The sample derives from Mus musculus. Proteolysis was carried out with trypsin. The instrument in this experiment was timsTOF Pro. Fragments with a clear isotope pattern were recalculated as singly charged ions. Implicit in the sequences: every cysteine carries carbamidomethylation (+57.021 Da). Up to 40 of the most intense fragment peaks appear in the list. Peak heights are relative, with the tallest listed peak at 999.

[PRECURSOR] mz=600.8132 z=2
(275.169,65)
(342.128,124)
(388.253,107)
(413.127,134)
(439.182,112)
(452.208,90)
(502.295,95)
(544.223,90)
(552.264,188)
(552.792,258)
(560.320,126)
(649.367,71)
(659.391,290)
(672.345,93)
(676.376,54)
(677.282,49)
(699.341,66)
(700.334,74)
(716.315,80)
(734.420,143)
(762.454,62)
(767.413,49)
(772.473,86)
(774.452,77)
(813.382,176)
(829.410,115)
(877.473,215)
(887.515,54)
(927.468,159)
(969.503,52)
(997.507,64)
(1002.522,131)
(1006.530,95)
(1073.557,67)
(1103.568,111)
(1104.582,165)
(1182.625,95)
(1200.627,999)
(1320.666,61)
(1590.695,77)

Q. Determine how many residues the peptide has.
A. Its length is 11 residues.

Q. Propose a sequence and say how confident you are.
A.
  PPEDIFNLAGK	very high, 99%

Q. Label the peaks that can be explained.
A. 275.169 is y3; 342.128 is int PED; 388.253 is y4; 439.182 is b4; 502.295 is y5; 552.264 is b5; 649.367 is y6; 699.341 is b6; 762.454 is y7; 813.382 is b7; 877.473 is y8; 969.503 is a9; 997.507 is b9; 1006.530 is y9; 1103.568 is y10; 1200.627 is parent

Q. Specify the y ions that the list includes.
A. y3, y4, y5, y6, y7, y8, y9 and y10.

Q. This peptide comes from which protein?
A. N-acetylneuraminate-9-phosphate synthase (Nans, Q99J77), residues 323 to 333.

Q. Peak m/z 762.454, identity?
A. The peak at m/z 762.454 is y7: the last 7 residues (IFNLAGK), charge 1+.

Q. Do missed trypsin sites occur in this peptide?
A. It has none.